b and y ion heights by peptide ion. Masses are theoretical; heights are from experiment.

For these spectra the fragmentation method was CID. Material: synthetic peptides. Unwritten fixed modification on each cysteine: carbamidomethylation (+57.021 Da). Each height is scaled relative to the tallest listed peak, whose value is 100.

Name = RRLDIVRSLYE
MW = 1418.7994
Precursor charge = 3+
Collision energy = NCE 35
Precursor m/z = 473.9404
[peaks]
148.060 : 4 y1
157.108 : 3 b2++
213.650 : 3 b3++
271.164 : 100 b4++
311.124 : 5 y2
313.210 : 3 b2
327.706 : 2 b5++
334.174 : 1 y5++
377.240 : 2 b6++
424.208 : 1 y3
426.294 : 1 b3
440.250 : 1 y7++
455.291 : 2 b7++
498.807 : 1 b8++
511.240 : 1 y4
541.320 : 3 b4
554.306 : 1 y9++
555.349 : 6 b9++
632.356 : 1 y10++
636.880 : 4 b10++
654.405 : 1 b5
667.341 : 2 y5
753.473 : 1 b6
766.409 : 4 y6
879.493 : 33 y7
909.574 : 1 b7
994.520 : 1 y8
996.606 : 1 b8
1107.604 : 1 y9
1109.690 : 1 b9
1272.754 : 1 b10
END

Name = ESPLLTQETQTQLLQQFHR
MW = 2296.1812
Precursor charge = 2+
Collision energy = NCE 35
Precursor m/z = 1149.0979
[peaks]
427.219 : 2 b4
459.246 : 12 y3
540.303 : 3 b5
585.823 : 1 y9++
587.305 : 30 y4
641.350 : 3 b6
649.852 : 1 y10++
715.363 : 54 y5
769.409 : 5 b7
828.448 : 57 y6
828.926 : 57 y13++
879.450 : 27 y14++
898.452 : 9 b8
935.992 : 22 y15++
941.532 : 39 y7
992.534 : 2 y16++
999.499 : 4 b9
1041.061 : 100 y17++
1069.590 : 26 y8
1084.577 : 37 y18++
1127.558 : 13 b10
1170.638 : 46 y9
1228.606 : 4 b11
1298.696 : 21 y10
1356.664 : 7 b12
1399.744 : 53 y11
1469.748 : 10 b13
1528.787 : 41 y12
1582.832 : 9 b14
1656.845 : 23 y13
1710.891 : 7 b15
1757.893 : 31 y14
1838.949 : 4 b16
1870.977 : 6 y15
1984.061 : 1 y16
1986.018 : 3 b17
END

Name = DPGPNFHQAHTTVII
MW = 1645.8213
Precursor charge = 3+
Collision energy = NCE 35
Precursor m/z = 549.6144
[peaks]
213.087 : 1 b2
245.186 : 4 y2
270.108 : 1 b3
342.208 : 1 y6++
344.254 : 1 y3
367.161 : 1 b4
383.169 : 1 b7++
445.302 : 1 y4
447.199 : 1 b8++
481.204 : 1 b5
482.717 : 1 b9++
510.285 : 1 y9++
551.247 : 1 b10++
628.273 : 1 b6
683.409 : 1 y6
689.367 : 5 y12++
701.829 : 48 b13++
717.878 : 5 y13++
754.446 : 1 y7
758.371 : 100 b14++
765.331 : 1 b7
766.404 : 1 y14++
882.504 : 1 y8
893.390 : 1 b8
964.427 : 1 b9
1019.563 : 1 y9
1101.486 : 1 b10
1202.534 : 1 b11
1303.581 : 1 b12
1402.650 : 1 b13
END

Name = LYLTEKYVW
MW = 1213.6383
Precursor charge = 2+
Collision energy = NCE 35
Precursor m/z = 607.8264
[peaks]
205.097 : 28 y1
277.155 : 14 b2
298.166 : 1 y4++
304.166 : 2 y2
390.239 : 3 b3
413.211 : 2 y6++
456.247 : 13 b7++
467.229 : 1 y3
469.753 : 3 y7++
491.286 : 6 b4
505.781 : 100 b8++
551.284 : 5 y8++
595.324 : 3 y4
620.329 : 1 b5
724.366 : 6 y5
748.424 : 2 b6
825.414 : 16 y6
911.487 : 5 b7
938.498 : 26 y7
1010.556 : 75 b8
1101.562 : 2 y8
END

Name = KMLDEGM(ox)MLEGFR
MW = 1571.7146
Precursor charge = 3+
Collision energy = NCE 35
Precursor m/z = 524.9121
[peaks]
175.119 : 3 y1
187.117 : 1 b3++
254.629 : 2 y4++
260.143 : 1 b2
311.171 : 10 y5++
322.187 : 4 y2
337.663 : 1 b6++
373.227 : 4 b3
376.692 : 13 y6++
379.209 : 48 y3
411.180 : 23 b7++
450.209 : 5 y7++
476.700 : 21 b8++
478.720 : 4 y8++
488.254 : 5 b4
508.251 : 100 y4
533.242 : 11 b9++
543.241 : 2 y9++
597.764 : 49 b10++
600.755 : 7 y10++
617.296 : 5 b5
621.336 : 30 y5
626.275 : 4 b11++
674.318 : 5 b6
699.809 : 2 b12++
722.817 : 3 y12++
752.376 : 16 y6
821.353 : 18 b7
899.411 : 1 y7
952.394 : 19 b8
956.433 : 1 y8
1065.478 : 3 b9
END

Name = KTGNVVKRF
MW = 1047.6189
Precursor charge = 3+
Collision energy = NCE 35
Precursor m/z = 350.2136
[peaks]
166.086 : 1 y1
225.645 : 1 y3++
230.150 : 1 b2
250.645 : 1 b5++
275.179 : 3 y4++
287.171 : 1 b3
300.179 : 1 b6++
322.187 : 2 y2
324.713 : 3 y5++
381.735 : 1 y6++
401.214 : 1 b4
410.245 : 17 y7++
450.282 : 15 y3
460.769 : 100 y8++
500.283 : 6 b5
549.351 : 5 y4
599.351 : 1 b6
648.419 : 1 y5
727.446 : 1 b7
762.462 : 1 y6
819.484 : 1 y7
END

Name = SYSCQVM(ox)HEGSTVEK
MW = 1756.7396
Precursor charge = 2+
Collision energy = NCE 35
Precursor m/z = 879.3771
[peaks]
251.103 : 2 b2
276.155 : 13 y2
338.135 : 2 b3
375.187 : 9 y7++
375.224 : 9 y3
443.717 : 2 y8++
476.271 : 11 y4
498.165 : 4 b4
517.235 : 3 y9++
563.304 : 11 y5
566.769 : 2 y10++
598.229 : 6 b10++
620.325 : 51 y6
626.224 : 7 b5
630.798 : 1 y11++
692.269 : 2 b12++
710.813 : 28 y12++
725.292 : 14 b6
749.368 : 40 y7
754.329 : 100 y13++
806.324 : 11 b14++
872.328 : 2 b7
886.427 : 25 y8
1009.387 : 20 b8
1033.462 : 66 y9
1132.530 : 35 y10
1138.429 : 36 b9
1195.451 : 14 b10
1260.589 : 12 y11
1282.483 : 12 b11
1383.530 : 9 b12
1420.620 : 6 y12
1482.599 : 23 b13
1507.652 : 4 y13
1611.641 : 23 b14
END

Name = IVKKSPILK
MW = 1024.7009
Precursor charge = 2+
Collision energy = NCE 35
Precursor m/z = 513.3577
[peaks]
147.113 : 3 y1
213.160 : 12 b2
235.178 : 1 b4++
260.197 : 12 y2
279.186 : 1 y5++
327.221 : 1 b6++
341.255 : 4 b3
343.234 : 1 y6++
373.281 : 2 y3
407.281 : 100 y7++
440.305 : 8 b8++
456.816 : 42 y8++
469.350 : 10 b4
470.334 : 14 y4
556.382 : 6 b5
557.366 : 40 y5
653.434 : 3 b6
685.461 : 59 y6
766.519 : 16 b7
813.556 : 58 y7
879.603 : 25 b8
912.624 : 2 y8
END

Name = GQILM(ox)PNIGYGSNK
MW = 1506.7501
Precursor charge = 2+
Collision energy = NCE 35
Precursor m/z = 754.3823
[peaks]
261.156 : 1 y2
299.171 : 6 b3
348.188 : 1 y3
405.209 : 5 y4
412.255 : 4 b4
475.241 : 1 y9++
548.758 : 3 y10++
559.291 : 26 b5
568.273 : 3 y5
605.300 : 5 y11++
625.294 : 12 y6
656.344 : 2 b6
661.842 : 13 y12++
725.872 : 3 y13++
738.378 : 3 y7
770.387 : 1 b7
852.421 : 1 y8
883.471 : 5 b8
940.492 : 1 b9
949.474 : 100 y9
1096.509 : 29 y10
1103.555 : 4 b10
1160.577 : 1 b11
1209.593 : 14 y11
1247.609 : 1 b12
1322.677 : 2 y12
1361.652 : 1 b13
1450.736 : 1 y13
END